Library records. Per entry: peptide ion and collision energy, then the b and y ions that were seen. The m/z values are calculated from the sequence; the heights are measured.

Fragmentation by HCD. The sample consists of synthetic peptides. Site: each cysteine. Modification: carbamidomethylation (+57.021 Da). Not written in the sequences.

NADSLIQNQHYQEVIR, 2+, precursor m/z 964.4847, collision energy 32
{175.119, 20%} = y1
{186.087, 28%} = b2
{288.203, 11%} = y2
{301.114, 16%} = b3
{387.271, 14%} = y3
{388.146, 31%} = b4
{501.230, 25%} = b5
{516.314, 13%} = y4
{593.802, 5%} = y9^2+
{614.314, 11%} = b6
{644.373, 26%} = y5
{657.831, 13%} = y10^2+
{714.373, 18%} = y11^2+
{742.373, 2%} = b7
{770.915, 9%} = y12^2+
{807.436, 46%} = y6
{814.431, 22%} = y13^2+
{856.416, 2%} = b8
{871.945, 11%} = y14^2+
{907.463, 7%} = y15^2+
{944.495, 56%} = y7
{984.474, 2%} = b9
{1072.553, 30%} = y8
{1121.533, 7%} = b10
{1186.596, 65%} = y9
{1284.597, 4%} = b11
{1314.655, 100%} = y10
{1412.655, 1%} = b12
{1427.739, 48%} = y11
{1540.823, 9%} = y12
{1627.855, 5%} = y13
{1742.882, 3%} = y14

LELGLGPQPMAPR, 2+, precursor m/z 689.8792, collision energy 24
{175.119, 1%} = y1
{243.134, 100%} = b2
{272.172, 1%} = y2
{356.218, 28%} = b3
{512.274, 5%} = y10^2+
{568.816, 17%} = y11^2+
{633.337, 2%} = y12^2+
{1023.540, 66%} = y10
{1136.625, 56%} = y11
{1265.667, 6%} = y12

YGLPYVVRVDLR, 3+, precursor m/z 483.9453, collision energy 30
{175.119, 4%} = y1
{221.092, 15%} = b2
{288.203, 20%} = y2
{329.703, 1%} = y5^2+
{334.176, 2%} = b3
{379.238, 1%} = y6^2+
{403.230, 1%} = y3
{428.772, 4%} = y7^2+
{502.298, 1%} = y4
{510.303, 9%} = y8^2+
{558.830, 100%} = y9^2+
{615.372, 10%} = y10^2+
{643.883, 42%} = y11^2+
{757.468, 1%} = y6

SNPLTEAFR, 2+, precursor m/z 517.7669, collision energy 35
{175.119, 15%} = y1
{202.082, 37%} = b2
{299.135, 6%} = b3
{312.161, 1%} = y5^2+
{322.187, 8%} = y2
{393.224, 18%} = y3
{417.229, 58%} = y7^2+
{474.251, 1%} = y8^2+
{513.267, 2%} = b5
{522.267, 22%} = y4
{623.315, 100%} = y5
{736.399, 35%} = y6
{833.452, 74%} = y7

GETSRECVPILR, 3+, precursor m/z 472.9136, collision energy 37
{175.119, 33%} = y1
{187.071, 18%} = b2
{249.674, 14%} = y4^2+
{288.119, 2%} = b3
{288.203, 13%} = y2
{401.287, 14%} = y3
{410.666, 1%} = b7^2+
{498.340, 100%} = y4
{521.795, 2%} = y8^2+
{531.252, 3%} = b5
{565.311, 11%} = y9^2+
{597.408, 5%} = y5
{615.835, 43%} = y10^2+
{660.295, 4%} = b6
{757.439, 4%} = y6
{820.325, 9%} = b7
{886.482, 4%} = y7
{919.394, 1%} = b8

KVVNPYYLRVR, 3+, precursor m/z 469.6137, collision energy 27
{175.119, 3%} = y1
{228.171, 3%} = b2
{272.190, 1%} = y4^2+
{274.187, 1%} = y2
{327.239, 1%} = b3
{351.203, 1%} = b6^2+
{353.722, 1%} = y5^2+
{430.288, 1%} = y3
{435.253, 1%} = y6^2+
{441.282, 1%} = b4
{483.780, 18%} = y7^2+
{538.335, 1%} = b5
{540.801, 22%} = y8^2+
{543.373, 1%} = y4
{567.327, 1%} = b9^2+
{590.335, 100%} = y9^2+
{616.861, 1%} = b10^2+
{639.870, 71%} = y10^2+
{701.398, 1%} = b6
{706.436, 1%} = y5
{864.461, 1%} = b7
{869.499, 1%} = y6
{966.552, 1%} = y7
{1080.595, 1%} = y8

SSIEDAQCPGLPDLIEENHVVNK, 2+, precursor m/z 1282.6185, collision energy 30
{261.156, 10%} = y2
{360.224, 14%} = y3
{417.198, 6%} = b4
{459.293, 5%} = y4
{532.225, 11%} = b5
{596.352, 11%} = y5
{603.262, 15%} = b6
{703.867, 5%} = y12^2+
{710.394, 10%} = y6
{731.321, 17%} = b7
{837.446, 9%} = y15^2+
{839.437, 8%} = y7
{891.351, 23%} = b8
{917.462, 11%} = y16^2+
{968.480, 21%} = y8
{1017.010, 5%} = y18^2+
{1045.426, 6%} = b10
{1081.564, 5%} = y9
{1158.510, 9%} = b11
{1194.648, 19%} = y10
{1406.727, 100%} = y12
{1519.812, 8%} = y13
{1576.833, 9%} = y14
{1673.886, 79%} = y15
{1833.916, 12%} = y16

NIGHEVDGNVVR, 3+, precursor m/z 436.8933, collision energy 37
{175.119, 100%} = y1
{228.134, 3%} = b2
{274.187, 74%} = y2
{373.256, 36%} = y3
{422.215, 5%} = b4
{487.299, 33%} = y4
{512.762, 4%} = y9^2+
{544.320, 98%} = y5
{551.257, 5%} = b5
{659.347, 81%} = y6
{758.416, 46%} = y7
{887.458, 41%} = y8

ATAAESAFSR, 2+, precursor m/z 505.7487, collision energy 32
{173.092, 47%} = b2
{175.119, 7%} = y1
{244.129, 20%} = b3
{262.151, 10%} = y2
{315.166, 10%} = b4
{348.669, 1%} = y6^2+
{384.188, 4%} = y7^2+
{409.219, 18%} = y3
{419.706, 1%} = y8^2+
{444.209, 2%} = b5
{470.230, 2%} = y9^2+
{480.257, 24%} = y4
{531.241, 1%} = b6
{567.289, 91%} = y5
{602.278, 1%} = b7
{696.331, 88%} = y6
{749.346, 4%} = b8
{767.368, 91%} = y7
{838.405, 100%} = y8
{939.453, 3%} = y9